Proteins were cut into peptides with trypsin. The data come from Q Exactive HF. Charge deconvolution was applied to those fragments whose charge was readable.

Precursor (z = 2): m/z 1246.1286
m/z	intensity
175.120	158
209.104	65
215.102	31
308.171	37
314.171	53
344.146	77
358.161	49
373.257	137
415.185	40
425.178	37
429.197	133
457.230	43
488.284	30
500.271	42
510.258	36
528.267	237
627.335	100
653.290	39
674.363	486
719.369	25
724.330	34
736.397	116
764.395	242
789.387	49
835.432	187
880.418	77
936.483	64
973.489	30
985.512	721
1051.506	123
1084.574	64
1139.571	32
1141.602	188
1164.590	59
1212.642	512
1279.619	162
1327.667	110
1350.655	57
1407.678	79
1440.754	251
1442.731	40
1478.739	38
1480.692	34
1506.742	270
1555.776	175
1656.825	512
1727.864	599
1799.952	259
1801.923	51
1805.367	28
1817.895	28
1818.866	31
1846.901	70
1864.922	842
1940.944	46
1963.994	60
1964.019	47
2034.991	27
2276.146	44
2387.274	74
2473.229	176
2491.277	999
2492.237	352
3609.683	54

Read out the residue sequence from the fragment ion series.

Precursor m/z 1246.1286, charge 2+, neutral mass 2490.243 Da.

Reading from the C-terminal end, the y series starts at water plus a proton (19.018):
y1 175.120: +156.102 = R
y3 373.257: +198.137 = a gap consistent with V + V
y4 488.284: +115.027 = D
y5 674.363: +186.079 = W
y6 789.387: +115.024 = D
y8 985.512: +196.125 = a gap that fits P + V (order open)
y9 1084.574: +99.062 = V
y10 1141.602: +57.028 = G
y11 1212.642: +71.040 = A
y12 1327.667: +115.025 = D
y13 1440.754: +113.087 = L/I
y14 1555.776: +115.022 = D
y15 1656.825: +101.049 = T
y16 1727.864: +71.039 = A
y17 1864.922: +137.058 = H
y18 1963.994: +99.072 = V
From the last y ion to the whole peptide (MH+): 527.26 = an unassigned stretch

b ladder as read from the N-terminus, with a proton (1.007) as the base:
b2 215.102: +214.095 = a gap that fits D + V (order open)
b3 344.146: +129.044 = E
b4 457.230: +113.084 = L/I
b5 528.267: +71.037 = A
b6 627.335: +99.068 = V
b7 764.395: +137.060 = H
b8 835.432: +71.037 = A
b9 936.483: +101.051 = T
b10 1051.506: +115.023 = D
b11 1164.590: +113.084 = L/I
b12 1279.619: +115.029 = D
b13 1350.655: +71.036 = A
b14 1407.678: +57.023 = G
b15 1506.742: +99.064 = V
b? 1817.895: +311.153 = an unassigned stretch

Sequence with mass gaps: [214.095 Da]ELAVHATDLDAGV[196.125 Da]DWD[198.137 Da]R. Read L as L or I.

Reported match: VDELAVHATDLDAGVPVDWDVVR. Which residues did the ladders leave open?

The gap of 214.095 is VD, calculated 214.095.
The gap of 196.125 is PV, calculated 196.121.
The gap of 198.137 is VV, calculated 198.137.
Calculated mass 2490.239 Da; observed 2490.243 Da.

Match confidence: secure
Fragment assignments: 175.12: y1, 209.10: int. HA, 215.10: b2, 308.17: int. AVH, 314.17: int. ELA, 344.15: b3, 358.16: int. DEL, 373.26: y3, 415.19: int. DLDA, 425.18: int. HATD, 429.20: int. DELA, 457.23: b4, 488.28: y4, 500.27: a5, 510.26: b5-H2O, 528.27: b5, 627.34: b6, 674.36: y5, 736.40: a7, 764.40: b7, 789.39: y6, 835.43: b8, 936.48: b9, 973.49: y18-H2O++, 985.51: y8, 1051.51: b10, 1084.57: y9, 1141.60: y10, 1164.59: b11, 1212.64: y11, 1279.62: b12, 1327.67: y12, 1350.66: b13, 1407.68: b14, 1440.75: y13, 1506.74: b15, 1555.78: y14, 1656.83: y15, 1727.86: y16, 1817.90: b18, 1846.90: y17-H2O, 1864.92: y17, 1963.99: y18